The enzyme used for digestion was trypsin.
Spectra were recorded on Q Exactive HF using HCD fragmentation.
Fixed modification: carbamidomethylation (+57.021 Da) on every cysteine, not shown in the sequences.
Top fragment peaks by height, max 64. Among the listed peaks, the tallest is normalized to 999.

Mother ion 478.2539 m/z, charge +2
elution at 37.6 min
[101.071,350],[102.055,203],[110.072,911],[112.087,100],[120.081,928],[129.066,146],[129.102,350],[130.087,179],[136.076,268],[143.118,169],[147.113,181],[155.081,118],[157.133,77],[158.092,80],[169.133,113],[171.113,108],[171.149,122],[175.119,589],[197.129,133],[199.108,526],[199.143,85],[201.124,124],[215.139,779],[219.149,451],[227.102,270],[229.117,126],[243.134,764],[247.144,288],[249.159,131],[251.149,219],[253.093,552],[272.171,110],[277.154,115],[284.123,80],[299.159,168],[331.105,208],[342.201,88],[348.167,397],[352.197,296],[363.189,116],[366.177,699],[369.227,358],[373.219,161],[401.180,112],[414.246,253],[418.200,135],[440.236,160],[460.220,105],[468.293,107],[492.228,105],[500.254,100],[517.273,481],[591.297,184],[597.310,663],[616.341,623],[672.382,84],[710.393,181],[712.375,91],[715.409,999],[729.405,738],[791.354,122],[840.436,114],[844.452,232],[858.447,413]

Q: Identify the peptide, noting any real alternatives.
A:
  PEGGFVPPR (99%)

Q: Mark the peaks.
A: {"y1": 175.12, "y2": 272.17, "y3": 369.23, "y4": 468.29, "y6": 672.38, "y7": 729.41, "y8": 858.45, "b2": 227.10, "b3": 284.12, "y1-NH3": 158.09, "y3-NH3": 352.20, "y7-NH3": 712.38, "y8-H2O": 840.44, "a2": 199.11, "imm. E": 102.06, "imm. R-NH3": 112.09, "imm. F": 120.08}

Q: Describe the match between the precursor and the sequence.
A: Computed m/z 478.2534, giving +1.0 ppm error.